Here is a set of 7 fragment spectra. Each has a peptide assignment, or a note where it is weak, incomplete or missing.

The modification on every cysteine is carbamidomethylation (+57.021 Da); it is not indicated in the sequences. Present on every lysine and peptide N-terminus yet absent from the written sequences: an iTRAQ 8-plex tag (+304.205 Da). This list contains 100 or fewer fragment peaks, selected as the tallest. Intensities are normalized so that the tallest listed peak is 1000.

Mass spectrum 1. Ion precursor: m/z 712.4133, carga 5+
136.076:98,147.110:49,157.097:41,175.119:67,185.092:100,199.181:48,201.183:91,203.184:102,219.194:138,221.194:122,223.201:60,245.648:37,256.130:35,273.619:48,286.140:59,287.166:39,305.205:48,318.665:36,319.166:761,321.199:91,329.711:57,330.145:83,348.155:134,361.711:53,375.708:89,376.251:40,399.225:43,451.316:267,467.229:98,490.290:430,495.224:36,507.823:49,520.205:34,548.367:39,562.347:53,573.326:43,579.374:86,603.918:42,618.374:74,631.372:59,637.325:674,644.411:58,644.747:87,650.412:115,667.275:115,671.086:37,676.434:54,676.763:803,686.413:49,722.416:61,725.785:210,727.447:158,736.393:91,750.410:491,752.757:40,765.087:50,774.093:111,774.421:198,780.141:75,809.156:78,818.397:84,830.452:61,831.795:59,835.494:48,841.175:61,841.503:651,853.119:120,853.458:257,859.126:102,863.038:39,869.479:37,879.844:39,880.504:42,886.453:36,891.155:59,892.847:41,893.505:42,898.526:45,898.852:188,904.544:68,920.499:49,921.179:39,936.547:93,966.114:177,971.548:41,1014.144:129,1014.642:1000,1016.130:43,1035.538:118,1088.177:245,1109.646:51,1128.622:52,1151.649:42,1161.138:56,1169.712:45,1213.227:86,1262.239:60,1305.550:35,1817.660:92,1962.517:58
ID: ANM(ox)IIGDPSYFPPEKIKPTGVVVR at M+1 (high)
Chemical formula: C142[13C]21H266N39[15N]3O43S
Calculated monoisotopic mass: 3556.0255 Da
Intensity explained: 56%
Stretches of unproven order: P13-K17, P18-V23
Assignments: [(175.119, "y1"), (727.447, "y7"), (966.114, "y12^2"), (644.411, "y12^3"), (1014.642, "y13^2"), (676.763, "y13^3"), (1088.177, "y14^2"), (725.785, "y14^3"), (1169.712, "y15^2"), (780.141, "y15^3"), (1213.227, "y16^2"), (809.156, "y16^3"), (841.503, "y17^3"), (879.844, "y18^3"), (898.852, "y19^3"), (936.547, "y20^3"), (376.251, "b1"), (490.290, "b2"), (637.325, "b3"), (750.410, "b4"), (1035.538, "b7"), (573.326, "b3-CH4SO"), (686.413, "b4-CH4SO"), (971.548, "b7-CH4SO"), (722.416, "a4"), (157.097, "int(GV)"), (185.092, "int(PS)"), (256.130, "int(PTG)"), (286.140, "int(IGD)"), (330.145, "int(PSY-H2O)"), (348.155, "int(PSY)"), (399.225, "int(IIGD)"), (495.224, "int(PSYF)"), (562.347, "int(EK)"), (136.076, "imm. Y"), (644.747, "y12^3 isotope")]

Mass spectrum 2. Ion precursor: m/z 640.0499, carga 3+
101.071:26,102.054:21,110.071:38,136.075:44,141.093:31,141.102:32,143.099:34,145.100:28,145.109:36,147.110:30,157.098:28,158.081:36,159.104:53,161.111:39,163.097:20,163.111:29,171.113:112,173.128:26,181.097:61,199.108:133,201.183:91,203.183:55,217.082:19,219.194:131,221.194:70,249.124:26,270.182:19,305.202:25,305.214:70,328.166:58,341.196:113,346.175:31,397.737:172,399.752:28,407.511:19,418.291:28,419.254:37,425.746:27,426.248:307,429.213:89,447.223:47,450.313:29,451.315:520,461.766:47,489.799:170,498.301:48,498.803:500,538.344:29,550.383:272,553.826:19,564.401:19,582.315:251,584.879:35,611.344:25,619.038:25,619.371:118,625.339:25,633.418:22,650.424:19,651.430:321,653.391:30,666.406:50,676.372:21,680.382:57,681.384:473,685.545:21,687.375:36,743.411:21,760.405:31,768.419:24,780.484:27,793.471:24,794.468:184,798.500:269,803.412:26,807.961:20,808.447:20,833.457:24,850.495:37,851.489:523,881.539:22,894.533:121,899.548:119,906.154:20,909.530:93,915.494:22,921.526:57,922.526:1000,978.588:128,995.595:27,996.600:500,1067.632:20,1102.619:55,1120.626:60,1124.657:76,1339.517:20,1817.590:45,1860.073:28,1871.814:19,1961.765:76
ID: GGYVLGAPTFTVK (high)
Chemical formula: C76[13C]14H144N20[15N]2O23
Calculated monoisotopic mass: 1917.1185 Da
Intensity explained: 70%
Stretches of unproven order: G1-G2
Assignments: [(451.315, "y1"), (550.383, "y2"), (651.430, "y3"), (798.500, "y4"), (399.752, "y4^2"), (899.548, "y5"), (996.600, "y6"), (498.803, "y6^2"), (1067.632, "y7"), (1124.657, "y8"), (619.371, "y9^2"), (419.254, "b2"), (582.315, "b3"), (681.384, "b4"), (794.468, "b5"), (851.489, "b6"), (922.526, "b7"), (1120.626, "b9"), (633.418, "y3-H2O"), (780.484, "y4-H2O"), (881.539, "y5-H2O"), (978.588, "y6-H2O"), (489.799, "y6-H2O^2"), (553.826, "y8-H2O^2"), (1102.619, "b9-H2O"), (653.391, "a4"), (894.533, "a7"), (171.113, "int(LG)"), (181.097, "int(PT-H2O)"), (199.108, "int(PT)"), (249.124, "int(TF)"), (270.182, "int(VLG)"), (328.166, "int(PTF-H2O)"), (346.175, "int(PTF)"), (447.223, "int(PTFT)"), (136.075, "imm. Y"), (305.214, "whole tag")]

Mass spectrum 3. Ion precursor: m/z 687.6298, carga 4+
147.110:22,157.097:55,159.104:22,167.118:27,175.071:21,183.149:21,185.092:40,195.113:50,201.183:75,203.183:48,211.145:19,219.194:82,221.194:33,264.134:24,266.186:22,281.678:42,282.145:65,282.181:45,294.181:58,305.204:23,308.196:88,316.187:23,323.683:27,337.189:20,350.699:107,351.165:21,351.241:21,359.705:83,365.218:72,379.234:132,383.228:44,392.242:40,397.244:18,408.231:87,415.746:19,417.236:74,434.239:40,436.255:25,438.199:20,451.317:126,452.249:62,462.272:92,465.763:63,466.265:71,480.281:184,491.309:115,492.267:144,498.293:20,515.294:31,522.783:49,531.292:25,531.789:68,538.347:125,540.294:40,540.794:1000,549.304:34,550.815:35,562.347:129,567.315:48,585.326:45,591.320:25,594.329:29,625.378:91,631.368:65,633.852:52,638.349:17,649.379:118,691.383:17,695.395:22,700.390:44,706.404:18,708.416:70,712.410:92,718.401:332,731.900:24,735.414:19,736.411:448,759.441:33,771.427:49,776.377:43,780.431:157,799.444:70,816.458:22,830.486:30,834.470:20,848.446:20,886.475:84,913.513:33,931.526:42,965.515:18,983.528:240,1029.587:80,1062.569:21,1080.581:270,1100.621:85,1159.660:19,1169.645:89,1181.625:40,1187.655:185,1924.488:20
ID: SVASSPPVASPPLATPPSSSSSK at M+1 (high)
Chemical formula: C106[13C]14H200N30[15N]2O40
Calculated monoisotopic mass: 2745.5010 Da
Intensity explained: 74%
Stretches of unproven order: P6-V8, P12-A14
Assignments: [(451.317, "y1"), (538.347, "y2"), (625.378, "y3"), (712.410, "y4"), (799.444, "y5"), (886.475, "y6"), (983.528, "y7"), (492.267, "y7^2"), (1080.581, "y8"), (540.794, "y8^2"), (1181.625, "y9"), (591.320, "y9^2"), (731.900, "y12^2"), (780.431, "y13^2"), (392.242, "b1"), (491.309, "b2"), (562.347, "b3"), (649.379, "b4"), (736.411, "b5"), (1029.587, "b8"), (1100.621, "b9"), (1187.655, "b10"), (965.515, "y7-H2O"), (1062.569, "y8-H2O"), (531.789, "y8-H2O^2"), (771.427, "y13-H2O^2"), (631.368, "b4-H2O"), (718.401, "b5-H2O"), (1169.645, "b10-H2O"), (708.416, "a5"), (1159.660, "a10"), (157.097, "int(SP-CO)"), (167.118, "int(PP-CO)"), (175.071, "int(SS)"), (183.149, "int(PL-CO)"), (185.092, "int(SP)"), (195.113, "int(PP)"), (211.145, "int(PL)"), (264.134, "int(SPP-H2O)"), (282.145, "int(SPP)"), (282.181, "int(PLA)"), (294.181, "int(PPV)"), (308.196, "int(PPL)"), (365.218, "int(PPVA)"), (379.234, "int(PPLA)"), (383.228, "int(PLAT)"), (452.249, "int(PPVAS)"), (480.281, "int(PPLAT)"), (549.304, "int(PPVASP)")]

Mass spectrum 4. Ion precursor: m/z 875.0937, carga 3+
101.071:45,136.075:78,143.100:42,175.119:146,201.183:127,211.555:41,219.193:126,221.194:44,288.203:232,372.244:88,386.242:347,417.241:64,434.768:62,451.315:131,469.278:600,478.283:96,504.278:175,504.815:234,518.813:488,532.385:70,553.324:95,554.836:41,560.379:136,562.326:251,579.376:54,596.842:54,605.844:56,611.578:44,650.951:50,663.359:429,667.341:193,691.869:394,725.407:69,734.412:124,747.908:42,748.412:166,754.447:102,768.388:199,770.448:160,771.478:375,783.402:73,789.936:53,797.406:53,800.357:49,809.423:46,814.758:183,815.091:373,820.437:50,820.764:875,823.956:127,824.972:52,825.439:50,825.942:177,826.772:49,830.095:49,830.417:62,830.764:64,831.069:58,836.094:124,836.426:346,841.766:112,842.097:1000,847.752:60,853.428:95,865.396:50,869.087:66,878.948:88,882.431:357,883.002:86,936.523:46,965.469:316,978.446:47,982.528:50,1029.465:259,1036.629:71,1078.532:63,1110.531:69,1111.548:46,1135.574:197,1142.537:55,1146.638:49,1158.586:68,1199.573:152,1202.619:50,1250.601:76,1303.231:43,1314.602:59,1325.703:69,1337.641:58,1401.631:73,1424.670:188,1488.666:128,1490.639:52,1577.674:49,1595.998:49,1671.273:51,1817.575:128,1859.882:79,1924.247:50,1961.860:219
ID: no confident match

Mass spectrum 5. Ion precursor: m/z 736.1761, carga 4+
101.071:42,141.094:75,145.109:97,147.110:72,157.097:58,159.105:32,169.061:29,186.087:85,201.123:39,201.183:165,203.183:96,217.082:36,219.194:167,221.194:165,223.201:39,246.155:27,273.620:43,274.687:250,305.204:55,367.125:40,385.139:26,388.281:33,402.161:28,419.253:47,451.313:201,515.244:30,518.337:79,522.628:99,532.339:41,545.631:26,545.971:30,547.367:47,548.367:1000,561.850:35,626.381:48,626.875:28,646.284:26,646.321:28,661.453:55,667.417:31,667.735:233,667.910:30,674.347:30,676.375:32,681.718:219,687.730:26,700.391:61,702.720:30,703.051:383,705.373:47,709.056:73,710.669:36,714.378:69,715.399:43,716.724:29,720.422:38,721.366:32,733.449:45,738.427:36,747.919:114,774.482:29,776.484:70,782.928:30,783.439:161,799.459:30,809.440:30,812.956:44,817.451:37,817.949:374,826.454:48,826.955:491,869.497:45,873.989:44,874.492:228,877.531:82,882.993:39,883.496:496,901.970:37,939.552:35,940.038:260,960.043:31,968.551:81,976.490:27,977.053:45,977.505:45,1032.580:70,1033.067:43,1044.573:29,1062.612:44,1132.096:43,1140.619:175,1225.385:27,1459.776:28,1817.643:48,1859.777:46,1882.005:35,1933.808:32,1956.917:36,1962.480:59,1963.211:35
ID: NLAKSEENASLIGQTDIPK at M+1 (high)
Chemical formula: C107[13C]21H218N33[15N]3O41
Calculated monoisotopic mass: 2939.6696 Da
Intensity explained: 56%
Stretches of unproven order: A3-K4, E7-N8
Assignments: [(451.313, "y1"), (548.367, "y2"), (274.687, "y2^2"), (661.453, "y3"), (776.484, "y4"), (877.531, "y5"), (1062.612, "y7"), (419.253, "b1"), (532.339, "b2"), (518.337, "b4^2"), (561.850, "b5^2"), (626.381, "b6^2"), (747.919, "b8^2"), (783.439, "b9^2"), (826.955, "b10^2"), (883.496, "b11^2"), (940.038, "b12^2"), (968.551, "b13^2"), (1032.580, "b14^2"), (1140.619, "b16^2"), (1044.573, "y7-H2O"), (715.399, "y11-NH3^2"), (817.949, "b10-H2O^2"), (874.492, "b11-H2O^2"), (960.043, "b13-NH3^2"), (1132.096, "b16-NH3^2"), (186.087, "int(NA)"), (201.123, "int(SL)"), (217.082, "int(SE)"), (402.161, "int(ENAS)"), (720.422, "int(AKSE)"), (101.071, "imm. Q"), (626.875, "b6^2 isotope"), (1033.067, "b14^2 isotope")]

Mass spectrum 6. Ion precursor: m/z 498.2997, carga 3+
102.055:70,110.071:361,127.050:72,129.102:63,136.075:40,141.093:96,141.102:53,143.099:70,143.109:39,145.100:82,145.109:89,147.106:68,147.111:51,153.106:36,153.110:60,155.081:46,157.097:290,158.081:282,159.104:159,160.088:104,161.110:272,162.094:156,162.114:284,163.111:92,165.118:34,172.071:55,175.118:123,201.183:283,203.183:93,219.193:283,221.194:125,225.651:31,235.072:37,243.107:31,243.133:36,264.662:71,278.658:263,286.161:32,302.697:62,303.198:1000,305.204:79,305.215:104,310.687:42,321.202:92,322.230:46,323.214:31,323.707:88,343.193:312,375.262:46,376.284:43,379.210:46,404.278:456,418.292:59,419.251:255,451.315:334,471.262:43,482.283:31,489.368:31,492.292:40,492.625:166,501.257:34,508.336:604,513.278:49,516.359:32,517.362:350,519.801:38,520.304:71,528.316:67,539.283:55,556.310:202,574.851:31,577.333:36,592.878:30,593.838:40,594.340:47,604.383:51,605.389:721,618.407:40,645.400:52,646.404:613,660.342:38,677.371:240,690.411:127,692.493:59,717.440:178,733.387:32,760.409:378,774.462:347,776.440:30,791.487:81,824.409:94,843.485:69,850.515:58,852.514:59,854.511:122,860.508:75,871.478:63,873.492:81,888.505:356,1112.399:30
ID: VLEAGNPGK (high)
Chemical formula: C52[13C]14H113N17[15N]2O19
Calculated monoisotopic mass: 1491.8871 Da
Intensity explained: 42%
Stretches of unproven order: none
Assignments: [(451.315, "y1"), (508.336, "y2"), (605.389, "y3"), (303.198, "y3^2"), (404.278, "b1"), (517.362, "b2"), (646.404, "b3"), (717.440, "b4"), (774.462, "b5"), (888.505, "b6"), (871.478, "b6-NH3"), (376.284, "a1"), (489.368, "a2"), (618.407, "a3"), (860.508, "a6"), (492.292, "prec-H2O^3"), (492.625, "prec-NH3^3"), (243.107, "int(AGN)"), (102.055, "imm. E"), (305.215, "whole tag")]

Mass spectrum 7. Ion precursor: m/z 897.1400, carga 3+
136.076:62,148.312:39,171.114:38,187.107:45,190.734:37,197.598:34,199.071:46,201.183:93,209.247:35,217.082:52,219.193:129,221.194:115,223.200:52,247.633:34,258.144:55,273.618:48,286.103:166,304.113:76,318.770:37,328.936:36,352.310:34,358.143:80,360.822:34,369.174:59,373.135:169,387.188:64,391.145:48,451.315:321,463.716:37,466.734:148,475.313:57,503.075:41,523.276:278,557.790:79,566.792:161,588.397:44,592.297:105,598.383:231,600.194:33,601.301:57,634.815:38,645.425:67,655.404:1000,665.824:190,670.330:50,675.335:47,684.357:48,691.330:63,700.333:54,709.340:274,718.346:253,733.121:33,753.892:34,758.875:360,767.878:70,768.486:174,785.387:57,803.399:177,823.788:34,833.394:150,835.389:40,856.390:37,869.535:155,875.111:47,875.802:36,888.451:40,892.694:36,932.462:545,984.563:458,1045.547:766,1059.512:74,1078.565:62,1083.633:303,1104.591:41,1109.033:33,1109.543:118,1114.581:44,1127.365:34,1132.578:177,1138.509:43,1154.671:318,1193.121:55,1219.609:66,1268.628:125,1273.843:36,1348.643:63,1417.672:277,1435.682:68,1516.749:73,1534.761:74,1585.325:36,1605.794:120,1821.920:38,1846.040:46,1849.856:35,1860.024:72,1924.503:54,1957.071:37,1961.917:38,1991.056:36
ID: SYDYVISSESVAVDTLGFK at M+1 (high)
Chemical formula: C108[13C]14H190N26[15N]2O39
Calculated monoisotopic mass: 2687.4155 Da
Intensity explained: 54%
Stretches of unproven order: S1-D3
Assignments: [(451.315, "y1"), (598.383, "y2"), (655.404, "y3"), (768.486, "y4"), (869.535, "y5"), (984.563, "y6"), (1083.633, "y7"), (1154.671, "y8"), (670.330, "b3"), (833.394, "b4"), (932.462, "b5"), (1045.547, "b6"), (1132.578, "b7"), (1219.609, "b8"), (1348.643, "b9"), (1435.682, "b10"), (1534.761, "b11"), (1605.794, "b12"), (1417.672, "b10-H2O"), (1516.749, "b11-H2O"), (1104.591, "a7"), (171.114, "int(VA)"), (187.107, "int(SV)"), (199.071, "int(SE-H2O)"), (217.082, "int(SE)"), (258.144, "int(SVA)"), (286.103, "int(SSE-H2O)"), (304.113, "int(SSE)"), (387.188, "int(ESVA)"), (391.145, "int(SSES)"), (136.076, "imm. Y")]

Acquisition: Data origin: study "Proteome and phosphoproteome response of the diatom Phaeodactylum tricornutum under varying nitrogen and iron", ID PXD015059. The sample analysed here came from Phaeodactylum tricornutum. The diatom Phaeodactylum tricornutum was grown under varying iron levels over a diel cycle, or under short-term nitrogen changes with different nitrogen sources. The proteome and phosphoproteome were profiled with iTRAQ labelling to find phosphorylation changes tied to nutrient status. Instrument of acquisition: LTQ Orbitrap Velos.